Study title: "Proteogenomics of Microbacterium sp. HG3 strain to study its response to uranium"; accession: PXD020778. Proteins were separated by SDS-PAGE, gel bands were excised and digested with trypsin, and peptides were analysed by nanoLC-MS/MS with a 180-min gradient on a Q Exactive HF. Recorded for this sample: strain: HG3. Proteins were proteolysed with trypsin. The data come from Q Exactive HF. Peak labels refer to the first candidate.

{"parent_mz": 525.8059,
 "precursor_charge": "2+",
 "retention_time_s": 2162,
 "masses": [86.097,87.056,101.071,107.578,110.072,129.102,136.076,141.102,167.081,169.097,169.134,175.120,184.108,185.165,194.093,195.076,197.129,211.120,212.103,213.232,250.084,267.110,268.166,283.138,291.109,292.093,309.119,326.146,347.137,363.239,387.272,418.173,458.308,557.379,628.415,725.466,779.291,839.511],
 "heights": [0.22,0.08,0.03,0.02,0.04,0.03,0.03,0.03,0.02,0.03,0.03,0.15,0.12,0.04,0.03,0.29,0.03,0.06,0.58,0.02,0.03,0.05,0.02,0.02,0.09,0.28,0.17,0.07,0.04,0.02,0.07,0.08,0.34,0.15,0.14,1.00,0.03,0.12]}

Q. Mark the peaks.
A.
imm L/I: 86.097
a1: 87.056
int. PA-CO: 141.102
int. PA: 169.097
y1: 175.120
a2: 184.108
b2-H2O: 194.093
b2-NH3: 195.076
b2: 212.103
int. PAV: 268.166
int. NPA: 283.138
b3-NH3: 309.119
b3: 326.146
y7++: 363.239
y3: 387.272
y4: 458.308
y5: 557.379
y6: 628.415
y7: 725.466
y8: 839.511

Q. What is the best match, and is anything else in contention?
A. NPNPAVALVR
Conf.: firm

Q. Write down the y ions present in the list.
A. y1, y3, y4, y5, y6, y7 and y8.

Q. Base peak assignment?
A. At m/z 725.466 the ion is y7, which denotes the last 7 residues (PAVALVR), charge 1+.